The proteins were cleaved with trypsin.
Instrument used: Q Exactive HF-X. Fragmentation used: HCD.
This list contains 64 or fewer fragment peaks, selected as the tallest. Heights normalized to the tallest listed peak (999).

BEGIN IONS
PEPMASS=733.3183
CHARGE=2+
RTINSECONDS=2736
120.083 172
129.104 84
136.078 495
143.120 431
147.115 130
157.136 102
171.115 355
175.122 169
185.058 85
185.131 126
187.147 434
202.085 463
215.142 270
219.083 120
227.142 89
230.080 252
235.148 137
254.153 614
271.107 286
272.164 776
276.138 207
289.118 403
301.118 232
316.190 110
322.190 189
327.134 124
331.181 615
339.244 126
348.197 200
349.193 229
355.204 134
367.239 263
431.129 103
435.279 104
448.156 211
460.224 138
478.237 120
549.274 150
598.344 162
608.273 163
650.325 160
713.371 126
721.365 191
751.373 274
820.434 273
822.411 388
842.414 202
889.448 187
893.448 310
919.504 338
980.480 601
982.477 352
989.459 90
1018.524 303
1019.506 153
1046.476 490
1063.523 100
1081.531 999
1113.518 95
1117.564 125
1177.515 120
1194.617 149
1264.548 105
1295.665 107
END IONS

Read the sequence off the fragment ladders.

Precursor: m/z 733.3183; charge: 2+; neutral mass: 1464.622 Da.

Start at 19.018 (water plus a proton) and follow the y series from the C-terminus:
y1 175.122: +156.104 = R
y2 322.190: +147.068 = F
y3 435.279: +113.089 = L/I
y4 598.344: +163.065 = Y
y5 713.371: +115.027 = D
y6 842.414: +129.043 = E
y7 989.459: +147.045 = M(+15.99)
y8 1046.476: +57.017 = G
y9 1177.515: +131.039 = M
y10 1264.548: +87.033 = S
Whole peptide (MH+) minus the last y ion: 201.08 = a mass that would fit N + S

With a proton (1.007) as the starting point, the b ladder from the N-terminus reads:
b2 202.085: +201.078 = a mass that would fit N + S
b3 289.118: +87.033 = S

These singly charged ions give only part of the sequence: (201.078 Da)SMGM(ox)EDYLFR. L = Leu or Ile.

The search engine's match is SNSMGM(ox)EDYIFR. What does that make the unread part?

- SN: calculated 201.075, observed 201.078
Its calculated mass is 1464.601 Da, and the precursor gives 1464.622.

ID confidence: 0.99
Fragment annotation:
mz,ion
120.083,immonium F
136.078,immonium Y
175.122,y1
185.058,b2-NH3
202.085,b2
271.107,b3-H2O
289.118,b3
322.190,y2
435.279,y3
598.344,y4
713.371,y5
842.414,y6
982.477,y8-CH4SO
989.459,y7
1046.476,y8
1113.518,y9-CH4SO
1177.515,y9
1264.548,y10